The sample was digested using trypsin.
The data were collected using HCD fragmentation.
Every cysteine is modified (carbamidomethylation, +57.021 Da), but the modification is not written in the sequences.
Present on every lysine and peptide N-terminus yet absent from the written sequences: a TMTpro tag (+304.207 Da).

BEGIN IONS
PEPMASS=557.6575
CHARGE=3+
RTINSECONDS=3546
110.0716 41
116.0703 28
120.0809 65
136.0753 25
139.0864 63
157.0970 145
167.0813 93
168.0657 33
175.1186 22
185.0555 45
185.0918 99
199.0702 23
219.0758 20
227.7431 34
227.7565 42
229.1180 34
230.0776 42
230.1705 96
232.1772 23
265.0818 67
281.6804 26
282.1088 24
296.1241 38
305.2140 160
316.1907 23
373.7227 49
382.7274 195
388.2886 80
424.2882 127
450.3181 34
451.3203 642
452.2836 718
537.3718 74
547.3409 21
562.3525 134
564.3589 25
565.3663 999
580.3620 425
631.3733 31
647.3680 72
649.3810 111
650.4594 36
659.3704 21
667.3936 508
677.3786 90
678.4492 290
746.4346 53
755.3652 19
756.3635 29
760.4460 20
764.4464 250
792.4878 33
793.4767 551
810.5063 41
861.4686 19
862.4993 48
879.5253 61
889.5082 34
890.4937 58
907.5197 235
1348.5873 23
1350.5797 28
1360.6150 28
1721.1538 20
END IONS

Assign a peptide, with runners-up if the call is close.
  FLIDNPSEK (firm)

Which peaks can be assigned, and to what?
120.0809 [Imm-F], 157.0970 [internal PS-CO], 167.0813 [internal PS-H2O], 185.0918 [internal PS], 229.1180 [internal ID], 230.0776 [internal DN], 281.6804 [y2-H2O^2], 305.2140 [whole tag], 373.7227 [y4-H2O^2], 382.7274 [y4^2], 424.2882 [a1], 451.3203 [y1], 452.2836 [b1], 537.3718 [a2], 562.3525 [y2-H2O], 565.3663 [b2], 580.3620 [y2], 649.3810 [y3-H2O], 650.4594 [a3], 667.3936 [y3], 678.4492 [b3], 746.4346 [y4-H2O], 764.4464 [y4], 793.4767 [b4], 861.4686 [y5-NH3], 879.5253 [a5], 889.5082 [b5-H2O], 890.4937 [b5-NH3], 907.5197 [b5]

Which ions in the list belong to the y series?
y1, y2, y3 and y4.